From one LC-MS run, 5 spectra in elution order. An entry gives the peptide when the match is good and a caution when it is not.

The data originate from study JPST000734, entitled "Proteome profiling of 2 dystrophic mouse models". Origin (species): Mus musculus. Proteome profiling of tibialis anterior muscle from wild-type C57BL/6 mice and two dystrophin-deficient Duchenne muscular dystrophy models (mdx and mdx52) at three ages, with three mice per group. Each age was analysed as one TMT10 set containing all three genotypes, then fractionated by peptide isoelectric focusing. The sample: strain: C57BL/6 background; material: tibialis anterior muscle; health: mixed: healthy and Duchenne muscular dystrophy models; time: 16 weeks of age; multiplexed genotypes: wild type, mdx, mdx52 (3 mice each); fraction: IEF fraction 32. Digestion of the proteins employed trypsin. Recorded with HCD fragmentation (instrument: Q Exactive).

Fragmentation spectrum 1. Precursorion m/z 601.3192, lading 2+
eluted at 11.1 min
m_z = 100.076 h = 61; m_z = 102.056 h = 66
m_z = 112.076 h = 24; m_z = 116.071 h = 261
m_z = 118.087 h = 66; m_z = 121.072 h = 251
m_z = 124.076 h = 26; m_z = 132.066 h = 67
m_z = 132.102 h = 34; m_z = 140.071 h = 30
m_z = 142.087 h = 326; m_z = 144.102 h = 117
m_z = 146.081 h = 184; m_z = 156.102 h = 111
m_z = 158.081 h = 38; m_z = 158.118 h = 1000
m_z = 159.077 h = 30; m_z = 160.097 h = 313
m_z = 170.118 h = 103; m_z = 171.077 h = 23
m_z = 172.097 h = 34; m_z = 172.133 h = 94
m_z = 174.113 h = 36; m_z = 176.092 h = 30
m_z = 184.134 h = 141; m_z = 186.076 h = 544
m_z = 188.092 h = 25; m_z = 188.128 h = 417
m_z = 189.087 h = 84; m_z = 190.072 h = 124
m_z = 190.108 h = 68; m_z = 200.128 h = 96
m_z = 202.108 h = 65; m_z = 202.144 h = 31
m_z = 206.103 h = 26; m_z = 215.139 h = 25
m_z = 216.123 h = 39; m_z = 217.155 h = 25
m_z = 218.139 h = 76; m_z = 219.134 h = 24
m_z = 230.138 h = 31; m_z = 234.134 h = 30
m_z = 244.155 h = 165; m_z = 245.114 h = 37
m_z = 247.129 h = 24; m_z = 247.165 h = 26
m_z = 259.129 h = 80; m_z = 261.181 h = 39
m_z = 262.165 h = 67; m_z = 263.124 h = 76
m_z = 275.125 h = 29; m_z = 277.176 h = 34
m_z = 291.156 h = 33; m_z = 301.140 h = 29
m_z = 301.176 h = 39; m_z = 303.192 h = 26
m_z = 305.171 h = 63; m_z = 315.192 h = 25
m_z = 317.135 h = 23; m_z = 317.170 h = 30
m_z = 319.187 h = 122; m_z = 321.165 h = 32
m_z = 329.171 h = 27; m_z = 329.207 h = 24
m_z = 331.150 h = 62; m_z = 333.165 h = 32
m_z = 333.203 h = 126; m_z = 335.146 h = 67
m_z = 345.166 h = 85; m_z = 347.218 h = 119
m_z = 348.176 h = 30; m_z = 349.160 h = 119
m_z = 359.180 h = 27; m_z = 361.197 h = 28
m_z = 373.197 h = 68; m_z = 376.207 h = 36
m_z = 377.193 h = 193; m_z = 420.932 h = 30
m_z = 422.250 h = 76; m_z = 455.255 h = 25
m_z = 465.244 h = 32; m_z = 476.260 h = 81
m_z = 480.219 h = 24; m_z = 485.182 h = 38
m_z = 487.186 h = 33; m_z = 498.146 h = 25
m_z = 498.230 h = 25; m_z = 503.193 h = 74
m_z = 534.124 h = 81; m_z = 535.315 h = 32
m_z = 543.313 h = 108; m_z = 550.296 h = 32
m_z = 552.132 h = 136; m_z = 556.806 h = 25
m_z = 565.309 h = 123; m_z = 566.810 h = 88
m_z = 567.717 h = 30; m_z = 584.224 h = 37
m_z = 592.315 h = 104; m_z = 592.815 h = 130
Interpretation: not identified

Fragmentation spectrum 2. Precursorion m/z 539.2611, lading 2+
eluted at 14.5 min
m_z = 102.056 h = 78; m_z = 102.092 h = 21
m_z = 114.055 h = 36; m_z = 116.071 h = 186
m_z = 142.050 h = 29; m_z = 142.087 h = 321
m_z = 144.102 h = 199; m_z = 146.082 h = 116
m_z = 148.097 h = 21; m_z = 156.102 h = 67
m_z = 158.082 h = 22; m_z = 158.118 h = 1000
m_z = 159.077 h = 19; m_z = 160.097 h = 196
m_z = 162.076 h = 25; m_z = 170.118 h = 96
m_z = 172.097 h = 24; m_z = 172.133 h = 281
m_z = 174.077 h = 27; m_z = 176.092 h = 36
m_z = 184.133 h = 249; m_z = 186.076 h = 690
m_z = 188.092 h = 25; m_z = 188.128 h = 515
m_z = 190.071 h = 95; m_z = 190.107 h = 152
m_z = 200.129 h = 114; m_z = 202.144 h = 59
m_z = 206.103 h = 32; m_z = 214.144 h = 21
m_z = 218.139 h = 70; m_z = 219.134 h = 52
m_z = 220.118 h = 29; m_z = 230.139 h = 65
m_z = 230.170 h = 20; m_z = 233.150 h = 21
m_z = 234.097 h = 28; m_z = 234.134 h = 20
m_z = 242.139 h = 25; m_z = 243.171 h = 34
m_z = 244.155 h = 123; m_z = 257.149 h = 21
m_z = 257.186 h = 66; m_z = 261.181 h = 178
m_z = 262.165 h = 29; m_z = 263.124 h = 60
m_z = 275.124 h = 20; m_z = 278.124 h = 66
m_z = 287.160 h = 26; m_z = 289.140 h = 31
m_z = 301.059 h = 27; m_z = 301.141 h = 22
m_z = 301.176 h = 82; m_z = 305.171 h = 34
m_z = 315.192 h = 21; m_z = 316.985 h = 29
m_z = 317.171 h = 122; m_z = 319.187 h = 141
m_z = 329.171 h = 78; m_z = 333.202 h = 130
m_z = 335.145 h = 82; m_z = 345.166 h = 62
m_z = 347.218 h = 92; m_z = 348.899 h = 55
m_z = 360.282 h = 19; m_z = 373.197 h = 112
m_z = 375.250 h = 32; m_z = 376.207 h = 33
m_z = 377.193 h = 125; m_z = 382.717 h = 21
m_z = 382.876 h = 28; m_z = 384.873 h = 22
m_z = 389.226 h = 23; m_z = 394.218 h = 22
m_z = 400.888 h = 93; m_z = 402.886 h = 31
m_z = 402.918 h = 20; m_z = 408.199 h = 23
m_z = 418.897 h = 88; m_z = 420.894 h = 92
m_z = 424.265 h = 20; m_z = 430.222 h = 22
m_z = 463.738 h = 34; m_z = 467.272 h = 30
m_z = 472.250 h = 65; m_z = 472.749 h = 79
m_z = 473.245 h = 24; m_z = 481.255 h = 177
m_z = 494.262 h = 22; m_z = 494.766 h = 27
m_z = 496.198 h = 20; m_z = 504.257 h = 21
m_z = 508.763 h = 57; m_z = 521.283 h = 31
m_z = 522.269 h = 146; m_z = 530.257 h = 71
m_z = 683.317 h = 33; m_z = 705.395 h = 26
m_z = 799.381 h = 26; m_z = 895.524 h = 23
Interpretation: unassigned

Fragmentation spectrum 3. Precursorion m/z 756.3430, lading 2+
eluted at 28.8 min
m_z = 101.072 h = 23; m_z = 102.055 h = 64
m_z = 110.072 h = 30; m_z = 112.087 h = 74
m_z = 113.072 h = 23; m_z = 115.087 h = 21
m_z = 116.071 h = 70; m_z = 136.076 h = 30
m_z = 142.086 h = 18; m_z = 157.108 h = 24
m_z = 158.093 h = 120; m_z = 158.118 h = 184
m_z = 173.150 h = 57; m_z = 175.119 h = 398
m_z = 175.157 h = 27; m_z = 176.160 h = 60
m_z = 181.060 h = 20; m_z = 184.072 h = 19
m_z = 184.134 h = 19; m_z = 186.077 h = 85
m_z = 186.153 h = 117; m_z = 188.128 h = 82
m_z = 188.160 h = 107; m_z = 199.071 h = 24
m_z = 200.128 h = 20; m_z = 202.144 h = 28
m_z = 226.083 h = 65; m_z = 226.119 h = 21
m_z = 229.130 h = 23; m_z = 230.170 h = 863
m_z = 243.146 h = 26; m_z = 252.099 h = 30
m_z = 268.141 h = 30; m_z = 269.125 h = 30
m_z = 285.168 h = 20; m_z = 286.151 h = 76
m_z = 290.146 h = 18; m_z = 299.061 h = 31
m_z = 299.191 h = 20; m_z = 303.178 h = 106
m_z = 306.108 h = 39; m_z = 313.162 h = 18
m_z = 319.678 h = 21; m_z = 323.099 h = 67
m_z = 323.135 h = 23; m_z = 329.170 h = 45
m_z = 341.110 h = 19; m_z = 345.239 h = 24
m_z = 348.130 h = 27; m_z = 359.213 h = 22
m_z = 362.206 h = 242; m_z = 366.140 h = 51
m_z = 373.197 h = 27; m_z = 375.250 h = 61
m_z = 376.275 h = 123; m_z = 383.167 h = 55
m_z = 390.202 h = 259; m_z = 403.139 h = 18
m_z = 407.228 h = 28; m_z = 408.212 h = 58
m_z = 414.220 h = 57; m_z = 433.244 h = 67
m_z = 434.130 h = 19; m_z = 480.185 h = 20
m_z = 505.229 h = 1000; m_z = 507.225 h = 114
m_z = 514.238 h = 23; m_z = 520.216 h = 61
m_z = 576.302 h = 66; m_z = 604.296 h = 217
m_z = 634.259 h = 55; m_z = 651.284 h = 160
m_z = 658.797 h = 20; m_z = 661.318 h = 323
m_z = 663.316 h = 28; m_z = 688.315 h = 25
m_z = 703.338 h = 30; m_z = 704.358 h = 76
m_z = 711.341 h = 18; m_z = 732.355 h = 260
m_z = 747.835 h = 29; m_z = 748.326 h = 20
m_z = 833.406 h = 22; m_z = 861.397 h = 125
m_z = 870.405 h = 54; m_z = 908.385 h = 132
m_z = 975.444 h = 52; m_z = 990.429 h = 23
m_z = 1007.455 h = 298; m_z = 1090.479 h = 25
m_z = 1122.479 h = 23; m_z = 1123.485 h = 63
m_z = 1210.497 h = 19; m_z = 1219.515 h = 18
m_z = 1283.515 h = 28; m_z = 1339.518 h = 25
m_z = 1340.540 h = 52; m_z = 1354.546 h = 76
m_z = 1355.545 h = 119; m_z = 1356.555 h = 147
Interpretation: unknown

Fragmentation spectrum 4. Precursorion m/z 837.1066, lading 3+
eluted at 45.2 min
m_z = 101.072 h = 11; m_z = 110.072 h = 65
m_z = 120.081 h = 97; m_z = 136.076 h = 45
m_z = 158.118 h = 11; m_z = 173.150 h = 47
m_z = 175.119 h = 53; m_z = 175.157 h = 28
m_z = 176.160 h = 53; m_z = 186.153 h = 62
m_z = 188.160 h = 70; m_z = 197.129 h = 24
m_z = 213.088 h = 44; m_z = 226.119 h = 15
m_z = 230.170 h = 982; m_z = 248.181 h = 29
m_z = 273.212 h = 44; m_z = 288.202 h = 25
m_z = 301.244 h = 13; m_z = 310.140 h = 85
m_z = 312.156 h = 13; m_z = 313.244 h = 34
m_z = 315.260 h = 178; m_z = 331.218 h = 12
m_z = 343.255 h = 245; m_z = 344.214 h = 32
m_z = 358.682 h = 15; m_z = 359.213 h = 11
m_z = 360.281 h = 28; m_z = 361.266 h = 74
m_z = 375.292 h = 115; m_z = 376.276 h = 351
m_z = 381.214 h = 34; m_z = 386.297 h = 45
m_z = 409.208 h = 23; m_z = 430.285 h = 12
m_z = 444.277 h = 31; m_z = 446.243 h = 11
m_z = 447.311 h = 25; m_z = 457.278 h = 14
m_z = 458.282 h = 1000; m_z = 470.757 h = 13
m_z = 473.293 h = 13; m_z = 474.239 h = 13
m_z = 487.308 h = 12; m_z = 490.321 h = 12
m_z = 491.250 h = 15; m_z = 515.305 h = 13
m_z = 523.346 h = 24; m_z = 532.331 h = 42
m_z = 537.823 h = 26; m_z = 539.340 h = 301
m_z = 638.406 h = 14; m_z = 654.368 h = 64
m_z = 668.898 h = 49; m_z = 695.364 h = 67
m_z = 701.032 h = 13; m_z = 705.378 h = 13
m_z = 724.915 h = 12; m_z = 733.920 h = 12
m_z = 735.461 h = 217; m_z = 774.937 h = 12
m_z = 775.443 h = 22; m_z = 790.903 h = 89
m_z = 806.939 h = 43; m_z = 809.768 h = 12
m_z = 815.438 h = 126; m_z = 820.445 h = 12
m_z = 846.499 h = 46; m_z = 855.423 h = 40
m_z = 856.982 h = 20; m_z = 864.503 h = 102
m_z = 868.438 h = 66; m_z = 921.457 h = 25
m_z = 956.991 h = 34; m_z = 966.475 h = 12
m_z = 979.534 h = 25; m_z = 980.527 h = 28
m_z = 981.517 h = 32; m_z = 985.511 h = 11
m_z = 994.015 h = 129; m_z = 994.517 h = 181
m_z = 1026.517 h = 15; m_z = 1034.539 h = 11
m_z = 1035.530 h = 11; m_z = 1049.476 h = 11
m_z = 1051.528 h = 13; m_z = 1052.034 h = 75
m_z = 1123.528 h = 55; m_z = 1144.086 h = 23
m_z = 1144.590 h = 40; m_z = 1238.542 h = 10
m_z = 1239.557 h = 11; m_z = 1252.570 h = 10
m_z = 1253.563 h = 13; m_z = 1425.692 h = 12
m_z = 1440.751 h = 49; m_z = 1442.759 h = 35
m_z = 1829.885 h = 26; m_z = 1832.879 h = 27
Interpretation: no reliable match

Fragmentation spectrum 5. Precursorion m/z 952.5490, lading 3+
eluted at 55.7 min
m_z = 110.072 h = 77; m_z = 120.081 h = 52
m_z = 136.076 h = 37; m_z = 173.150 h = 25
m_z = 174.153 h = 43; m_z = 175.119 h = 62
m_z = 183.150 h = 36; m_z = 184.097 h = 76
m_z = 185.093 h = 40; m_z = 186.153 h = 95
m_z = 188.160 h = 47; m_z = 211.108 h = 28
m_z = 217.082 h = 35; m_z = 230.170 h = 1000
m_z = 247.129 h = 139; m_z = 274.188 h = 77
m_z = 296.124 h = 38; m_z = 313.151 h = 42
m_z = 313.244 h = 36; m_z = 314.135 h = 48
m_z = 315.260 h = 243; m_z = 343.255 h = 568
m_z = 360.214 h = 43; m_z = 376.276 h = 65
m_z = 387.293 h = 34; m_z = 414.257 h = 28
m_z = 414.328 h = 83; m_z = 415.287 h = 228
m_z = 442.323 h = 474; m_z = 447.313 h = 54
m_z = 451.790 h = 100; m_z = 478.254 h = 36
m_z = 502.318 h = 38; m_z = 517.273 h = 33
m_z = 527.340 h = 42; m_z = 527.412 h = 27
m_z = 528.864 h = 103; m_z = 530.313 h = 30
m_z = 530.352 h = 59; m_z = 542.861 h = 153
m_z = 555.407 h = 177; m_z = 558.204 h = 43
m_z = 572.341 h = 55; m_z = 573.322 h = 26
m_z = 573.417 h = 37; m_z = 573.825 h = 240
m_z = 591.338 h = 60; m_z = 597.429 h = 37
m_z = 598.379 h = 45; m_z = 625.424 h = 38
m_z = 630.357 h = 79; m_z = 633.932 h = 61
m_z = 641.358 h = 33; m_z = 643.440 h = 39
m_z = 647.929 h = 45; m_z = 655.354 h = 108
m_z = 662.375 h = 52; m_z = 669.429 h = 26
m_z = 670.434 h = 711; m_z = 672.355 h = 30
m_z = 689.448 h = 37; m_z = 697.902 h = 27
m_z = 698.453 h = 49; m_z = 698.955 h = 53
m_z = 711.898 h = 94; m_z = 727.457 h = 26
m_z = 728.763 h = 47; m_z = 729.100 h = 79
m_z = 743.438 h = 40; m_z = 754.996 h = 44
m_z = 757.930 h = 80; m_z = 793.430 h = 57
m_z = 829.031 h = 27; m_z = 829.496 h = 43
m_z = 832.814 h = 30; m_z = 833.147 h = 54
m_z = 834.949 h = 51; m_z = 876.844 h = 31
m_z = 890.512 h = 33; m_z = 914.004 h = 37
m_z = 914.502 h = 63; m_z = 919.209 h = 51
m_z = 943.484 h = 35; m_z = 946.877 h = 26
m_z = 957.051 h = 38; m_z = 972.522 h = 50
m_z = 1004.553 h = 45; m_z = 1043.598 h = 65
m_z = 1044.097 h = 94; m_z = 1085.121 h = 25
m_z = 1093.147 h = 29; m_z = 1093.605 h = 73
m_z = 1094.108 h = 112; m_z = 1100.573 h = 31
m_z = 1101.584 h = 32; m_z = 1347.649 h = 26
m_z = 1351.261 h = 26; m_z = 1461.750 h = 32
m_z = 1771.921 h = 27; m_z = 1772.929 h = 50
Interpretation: no peptide assigned